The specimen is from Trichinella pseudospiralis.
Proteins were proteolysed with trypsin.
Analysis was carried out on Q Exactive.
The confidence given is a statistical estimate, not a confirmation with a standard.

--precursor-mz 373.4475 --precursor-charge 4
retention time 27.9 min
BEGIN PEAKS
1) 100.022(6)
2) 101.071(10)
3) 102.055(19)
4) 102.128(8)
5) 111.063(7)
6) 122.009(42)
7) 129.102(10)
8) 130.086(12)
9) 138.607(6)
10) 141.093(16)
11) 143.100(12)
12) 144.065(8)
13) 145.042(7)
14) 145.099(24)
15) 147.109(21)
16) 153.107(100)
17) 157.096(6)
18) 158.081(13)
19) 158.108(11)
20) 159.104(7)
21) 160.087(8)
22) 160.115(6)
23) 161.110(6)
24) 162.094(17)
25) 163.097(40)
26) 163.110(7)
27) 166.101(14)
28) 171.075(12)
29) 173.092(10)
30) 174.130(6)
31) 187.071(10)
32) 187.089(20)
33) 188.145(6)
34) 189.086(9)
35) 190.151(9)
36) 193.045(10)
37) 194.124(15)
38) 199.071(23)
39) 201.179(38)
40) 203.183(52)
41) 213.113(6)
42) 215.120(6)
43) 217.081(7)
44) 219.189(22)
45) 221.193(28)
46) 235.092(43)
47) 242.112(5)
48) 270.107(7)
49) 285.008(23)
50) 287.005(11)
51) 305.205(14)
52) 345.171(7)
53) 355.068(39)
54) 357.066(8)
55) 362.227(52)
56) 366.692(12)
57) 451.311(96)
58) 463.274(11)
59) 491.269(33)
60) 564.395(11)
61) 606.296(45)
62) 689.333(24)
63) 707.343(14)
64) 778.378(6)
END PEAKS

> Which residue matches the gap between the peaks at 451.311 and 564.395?
A gap of 113.084 fits leucine or isoleucine (L/I), residue mass 113.084.

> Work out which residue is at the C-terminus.
Lysine, symbol K.

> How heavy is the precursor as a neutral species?
Taking the proton mass 1.00728 off the m/z and then multiplying by 4 gives 1489.761 Da.

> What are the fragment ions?
immonium E	102.06
b1	362.23
y1	451.31
a2	463.27
b2	491.27
y2	564.40
b3	606.30
b4-H2O	689.33
b4	707.34
b5	778.38

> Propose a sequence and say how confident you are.
(+304.21)-GEDTAC(+45.99)IK(+304.21)
Probability: 99%

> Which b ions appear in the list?
b1, b2, b3, b4 and b5.

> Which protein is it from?
Uncharacterized protein (T4B_10311, A0A0V1JXB4), residues 83 to 90 (shared; other genes: 1).

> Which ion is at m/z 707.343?
m/z 707.343 = b4; the first 4 residues (GEDT), charge 1+.